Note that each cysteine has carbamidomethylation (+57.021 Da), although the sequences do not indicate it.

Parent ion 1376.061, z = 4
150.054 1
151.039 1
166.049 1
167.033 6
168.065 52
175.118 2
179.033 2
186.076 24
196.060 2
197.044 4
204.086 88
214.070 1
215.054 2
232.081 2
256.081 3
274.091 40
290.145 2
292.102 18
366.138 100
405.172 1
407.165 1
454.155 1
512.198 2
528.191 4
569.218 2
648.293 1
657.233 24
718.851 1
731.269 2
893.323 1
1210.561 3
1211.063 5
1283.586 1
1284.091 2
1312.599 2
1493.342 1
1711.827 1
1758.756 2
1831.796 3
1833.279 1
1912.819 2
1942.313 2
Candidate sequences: unassigned
Neutral mass: 5500.215 Da

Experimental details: Tissue samples come in paired C and N pieces from nine donors (G2–G10), possibly cancer and adjacent normal tissue. Plasma and RB samples were processed in triplicate with additional pretreatment variants (SMSC, RPR). Digestion of the proteins employed trypsin. Peptide fragmentation: HCD.